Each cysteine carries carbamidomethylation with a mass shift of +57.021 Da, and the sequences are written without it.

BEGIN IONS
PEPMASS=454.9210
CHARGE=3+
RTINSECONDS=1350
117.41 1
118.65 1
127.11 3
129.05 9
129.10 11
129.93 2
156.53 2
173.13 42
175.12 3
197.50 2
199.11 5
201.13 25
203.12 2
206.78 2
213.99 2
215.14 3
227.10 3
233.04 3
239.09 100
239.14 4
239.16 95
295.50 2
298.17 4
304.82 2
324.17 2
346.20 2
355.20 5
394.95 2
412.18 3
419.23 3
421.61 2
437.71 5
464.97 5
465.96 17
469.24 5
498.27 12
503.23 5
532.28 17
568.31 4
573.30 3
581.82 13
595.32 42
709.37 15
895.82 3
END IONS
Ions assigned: 173.13 a2, 175.12 y1, 201.13 b2, 298.17 y5++, 355.20 int PEK, 419.23 y7++, 469.24 int PEKN, 498.27 y4, 532.28 y9++, 573.30 y10-NH3++, 581.82 y10++, 595.32 y5, 709.37 y6
Peptide call: TVVPEKNPPPER
Reliability: 0.99
Competing matches: n/a
Error: +8.0 ppm
Explained intensity: 39%
Protein match: Tyrosine-protein kinase BTK (BTK, Q06187)
Protein positions: 66-77
Protein's organism: Homo sapiens
Order not fixed by the main ion series: T1-V2, P4-E5, P9-E11

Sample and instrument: The biological material was derived from Homo sapiens. Spectra were acquired by HCD fragmentation.